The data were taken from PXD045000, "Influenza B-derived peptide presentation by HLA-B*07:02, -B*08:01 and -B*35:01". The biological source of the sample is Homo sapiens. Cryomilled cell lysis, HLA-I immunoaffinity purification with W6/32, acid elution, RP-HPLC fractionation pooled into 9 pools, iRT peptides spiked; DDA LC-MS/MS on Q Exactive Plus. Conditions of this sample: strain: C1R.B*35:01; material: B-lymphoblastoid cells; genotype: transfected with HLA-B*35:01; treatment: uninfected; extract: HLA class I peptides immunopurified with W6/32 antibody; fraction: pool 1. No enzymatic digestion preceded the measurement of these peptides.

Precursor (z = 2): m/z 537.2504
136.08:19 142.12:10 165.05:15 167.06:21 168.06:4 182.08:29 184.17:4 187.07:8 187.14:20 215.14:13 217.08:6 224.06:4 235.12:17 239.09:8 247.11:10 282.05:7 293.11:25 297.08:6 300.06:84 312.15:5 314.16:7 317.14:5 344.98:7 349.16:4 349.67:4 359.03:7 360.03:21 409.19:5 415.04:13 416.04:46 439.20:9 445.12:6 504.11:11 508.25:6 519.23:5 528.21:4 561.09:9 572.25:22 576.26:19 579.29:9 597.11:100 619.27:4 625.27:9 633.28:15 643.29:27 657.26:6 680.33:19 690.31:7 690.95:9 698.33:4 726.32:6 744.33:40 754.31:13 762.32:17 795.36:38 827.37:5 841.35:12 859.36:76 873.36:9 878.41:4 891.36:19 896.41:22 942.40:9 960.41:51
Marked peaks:
- 409.19: y3
- 572.25: y4
- 643.29: y5
- 744.33: y6
- 859.36: y7
- 960.41: y8
- 215.14: b2
- 508.25: y4-CH4SO
- 579.29: y5-CH4SO
- 680.33: y6-CH4SO
- 726.32: y6-H2O
- 795.36: y7-CH4SO
- 841.35: y7-H2O
- 896.41: y8-CH4SO
- 942.40: y8-H2O
- 312.15: b3-H2O
- 187.14: a2
- 136.08: Y immonium
Possible peptides:
* ITDTAYRSM[Oxidation]: almost certain
PTMs: oxidation on M9
Chemical formula: C44H72N12O17S
Monoisotopic mass: 1072.4859 Da
Mass error: +0.3 ppm
Matched intensity: 38%
Cleavages seen: 6 of 8
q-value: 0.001
Order taken from the database: R7-M9